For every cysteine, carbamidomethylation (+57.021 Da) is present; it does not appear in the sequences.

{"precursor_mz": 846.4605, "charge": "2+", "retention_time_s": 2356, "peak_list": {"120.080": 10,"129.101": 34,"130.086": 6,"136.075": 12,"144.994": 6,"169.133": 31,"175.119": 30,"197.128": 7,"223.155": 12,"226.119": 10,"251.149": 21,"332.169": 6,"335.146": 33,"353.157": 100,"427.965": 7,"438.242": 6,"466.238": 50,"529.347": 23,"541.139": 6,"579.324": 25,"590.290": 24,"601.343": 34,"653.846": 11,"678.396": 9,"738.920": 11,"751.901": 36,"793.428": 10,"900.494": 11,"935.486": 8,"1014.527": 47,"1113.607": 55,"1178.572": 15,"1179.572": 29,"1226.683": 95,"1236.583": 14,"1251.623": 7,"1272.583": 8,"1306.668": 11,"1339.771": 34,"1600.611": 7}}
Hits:
#1 SQHIIVNALDNIQAR (high)
Modified residues: none | Calculated mass: 1690.9115 Da | Error: -3.0 ppm | Matched intensity: 62% | Bond coverage: 8 of 14 | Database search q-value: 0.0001 | Source protein: E1 ubiquitin-activating enzyme (TGGT1_290290, S7UQ93) | Measured neutral mass: 1690.906 Da
Fragment annotation: y1 at 175.119 | internal HI-28 at 223.155 | internal HI at 251.149 | b3-18 at 335.146 | b3 at 353.157 | b4 at 466.238 | b5 at 579.324 | y5 at 601.343 | b6 at 678.396 | y13^2 at 738.920 | y8 at 900.494 | y9 at 1014.527 | y10 at 1113.607 | y11 at 1226.683 | y12 at 1339.771

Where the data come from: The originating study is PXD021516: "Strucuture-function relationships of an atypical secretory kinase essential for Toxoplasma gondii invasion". Source species: Toxoplasma gondii GT1. Cleavage enzyme: trypsin. Recorded on Q Exactive Plus.